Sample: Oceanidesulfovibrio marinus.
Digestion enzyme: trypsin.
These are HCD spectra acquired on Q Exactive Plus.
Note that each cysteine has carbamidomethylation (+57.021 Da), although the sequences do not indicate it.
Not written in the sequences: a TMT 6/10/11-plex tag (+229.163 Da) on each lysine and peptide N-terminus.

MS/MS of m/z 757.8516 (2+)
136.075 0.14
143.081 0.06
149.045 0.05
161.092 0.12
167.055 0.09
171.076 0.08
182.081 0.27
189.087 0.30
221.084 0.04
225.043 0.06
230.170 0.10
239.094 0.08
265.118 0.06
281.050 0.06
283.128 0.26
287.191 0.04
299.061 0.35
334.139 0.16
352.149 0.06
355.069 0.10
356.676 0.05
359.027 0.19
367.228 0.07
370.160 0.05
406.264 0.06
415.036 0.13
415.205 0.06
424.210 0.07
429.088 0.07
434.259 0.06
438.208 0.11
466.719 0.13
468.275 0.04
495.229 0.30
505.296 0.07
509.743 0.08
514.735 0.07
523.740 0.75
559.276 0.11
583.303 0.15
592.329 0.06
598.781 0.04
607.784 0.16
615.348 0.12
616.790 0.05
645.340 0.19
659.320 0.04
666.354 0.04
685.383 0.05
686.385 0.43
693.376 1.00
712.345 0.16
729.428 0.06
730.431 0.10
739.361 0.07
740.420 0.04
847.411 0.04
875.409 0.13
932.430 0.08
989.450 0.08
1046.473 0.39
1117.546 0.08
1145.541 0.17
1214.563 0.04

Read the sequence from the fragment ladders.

Taking the precursor at m/z 757.8516 with its charge of 2+, we get a neutral mass of 1513.689 Da.

y series, C-terminal residue first, counted from water plus a proton (19.018):
y1 182.081: +163.063 = Y
y2 283.128: +101.047 = T
y3 370.160: +87.032 = S
Taking the last y ion from MH+ leaves 1144.54 = a gap that this step does not resolve

b series (read from the N-terminus; start 1.007, a proton):
b1 367.228: +366.221 = H with the terminal +229.16
b2 468.275: +101.047 = T
b3 583.303: +115.028 = D
b4 712.345: +129.042 = E
b5 875.409: +163.064 = Y
b6 932.430: +57.021 = G
b7 989.450: +57.020 = G
b8 1046.473: +57.023 = G
b9 1145.541: +99.068 = V
Taking water and the last b ion from MH+ leaves 351.14 = a gap that this step does not resolve

The matched peptide reads HTDEYGGGVSTY and has a calculated mass of 1513.689 Da.

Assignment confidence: 0.99
Peak assignments:
- 523.740: b8(2+)
- 1046.473: b8
- 189.087: internal ST
- 495.229: b7(2+)
- 182.081: y1
- 283.128: y2
- 1145.541: b9
- 712.345: b4
- 607.784: b10-H2O(2+)
- 583.303: b3
- 136.075: imm. Y
- 875.409: b5
- 466.719: b6(2+)
- 161.092: internal ST-CO
- 230.170: tag ion
- 171.076: internal ST-H2O
- 932.430: b6
- 989.450: b7
- 1117.546: a9
- 514.735: b8-H2O(2+)
- 367.228: b1
- 352.149: y3-H2O
- 265.118: y2-H2O
- 370.160: y3
- 616.790: b10(2+)
- 1214.563: b10-H2O
- 468.275: b2
- 847.411: a5